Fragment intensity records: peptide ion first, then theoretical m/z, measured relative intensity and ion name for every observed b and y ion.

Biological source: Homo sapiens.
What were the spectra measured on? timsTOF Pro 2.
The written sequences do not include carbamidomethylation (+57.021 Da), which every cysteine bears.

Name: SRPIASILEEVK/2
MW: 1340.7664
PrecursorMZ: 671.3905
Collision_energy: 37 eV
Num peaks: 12
246.181 727 y2+
454.277 514 b4+
504.266 679 y4+
612.346 912 b6+
725.430 999 b7+
817.467 485 y7+
838.515 456 b8+
888.504 223 y8+
967.557 398 b9+
1096.600 301 b10+
1098.641 475 y10+
1195.668 504 b11+

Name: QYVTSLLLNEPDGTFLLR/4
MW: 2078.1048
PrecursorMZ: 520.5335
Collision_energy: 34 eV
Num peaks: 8
401.287 220 y3+
459.756 999 y8++
548.355 494 y4+
649.403 724 y5+
706.425 417 y6+
821.452 692 y7+
918.504 505 y8+
918.529 351 b8+

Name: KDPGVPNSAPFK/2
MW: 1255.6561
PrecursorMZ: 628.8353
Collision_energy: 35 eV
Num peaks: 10
294.181 246 y2+
341.182 713 b3+
391.234 446 y3+
497.272 80 b5+
663.346 60 y6+
760.399 673 y7+
866.437 306 b9+
916.489 473 y9+
1013.541 999 y10+
1128.568 260 y11+

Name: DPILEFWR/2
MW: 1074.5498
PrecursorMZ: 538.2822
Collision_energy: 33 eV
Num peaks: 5
439.255 482 b4+
508.267 999 y3+
637.309 631 y4+
750.393 727 y5+
863.477 552 y6+

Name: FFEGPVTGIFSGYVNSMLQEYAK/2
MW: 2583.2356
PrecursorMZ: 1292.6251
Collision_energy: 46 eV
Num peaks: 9
510.256 777 y4+
677.329 460 b6+
778.377 698 b7+
835.398 143 b8+
882.439 999 y7+
969.471 729 y8+
1083.514 967 y9+
1402.667 682 y12+
1489.699 206 y13+

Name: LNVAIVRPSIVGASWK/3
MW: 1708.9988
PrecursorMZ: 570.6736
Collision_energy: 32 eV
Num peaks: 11
274.645 109 y5++
327.203 999 b3+
333.192 763 y2+
548.283 708 y5+
600.348 899 y11++
656.890 672 y12++
692.409 318 y13++
741.943 554 y14++
798.965 454 y15++
1063.662 182 b10+
1312.774 209 y12+

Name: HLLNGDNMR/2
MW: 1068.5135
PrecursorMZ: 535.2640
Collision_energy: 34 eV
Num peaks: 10
251.150 304 b2+
306.159 418 y2+
364.234 423 b3+
420.202 407 y3+
535.299 342 b5+
592.251 190 y5+
650.326 472 b6+
706.294 331 y6+
819.378 999 y7+
932.462 261 y8+

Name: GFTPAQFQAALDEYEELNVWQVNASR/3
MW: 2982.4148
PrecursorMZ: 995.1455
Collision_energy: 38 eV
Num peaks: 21
306.145 735 b3+
430.722 881 y7++
447.231 598 y4+
474.235 401 b5+
480.257 441 y8++
546.299 578 y5+
602.293 568 b6+
658.341 725 y11++
674.358 568 y6+
860.437 901 y7+
877.420 529 b8+
948.457 490 b9+
959.506 304 y8+
1019.495 245 b10+
1073.549 196 y9+
1118.037 754 y19++
1132.579 225 b11+
1186.633 176 y10+
1247.605 519 b12+
1339.646 999 y23++
1376.648 676 b13+

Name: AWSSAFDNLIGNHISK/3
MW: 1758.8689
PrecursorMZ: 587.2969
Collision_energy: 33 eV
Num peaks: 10
258.124 545 b2+
347.229 696 y3+
484.288 555 y4+
655.352 999 y6+
664.852 656 y12++
768.436 484 y7+
881.520 424 y8+
1105.531 91 b10+
1110.590 504 y10+
1257.659 242 y11+

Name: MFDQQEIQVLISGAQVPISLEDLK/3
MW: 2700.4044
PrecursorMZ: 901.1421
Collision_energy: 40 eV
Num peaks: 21
375.224 492 y3+
457.763 585 y8++
507.298 640 y9++
571.327 523 y10++
617.350 250 y5+
704.383 304 y6+
735.414 757 y14++
779.303 351 b6+
791.956 578 y15++
817.467 242 y7+
892.387 312 b7+
905.520 148 y17++
914.519 999 y8+
1013.588 273 y9+
1020.445 437 b8+
1119.514 546 b9+
1141.646 601 y10+
1212.683 203 y11+
1232.598 398 b10+
1269.705 180 y12+
1356.737 328 y13+

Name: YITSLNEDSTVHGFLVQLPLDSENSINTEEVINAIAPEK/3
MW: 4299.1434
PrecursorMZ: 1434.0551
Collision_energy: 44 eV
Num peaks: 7
276.155 999 y2+
444.245 834 y4+
578.318 237 b5+
855.493 371 y8+
1009.515 566 b18++
1198.613 381 y22++
1427.738 793 y13+

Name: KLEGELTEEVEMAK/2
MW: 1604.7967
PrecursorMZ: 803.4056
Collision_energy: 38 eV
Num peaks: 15
218.150 626 y2+
349.190 638 y3+
371.229 710 b3+
428.250 530 b4+
478.233 505 y4+
557.293 999 b5+
577.301 301 y5+
706.344 759 y6+
835.387 470 y7+
936.434 891 y8+
1049.518 241 y9+
1128.578 626 b10+
1178.561 241 y10+
1235.582 229 y11+
1459.698 433 b13+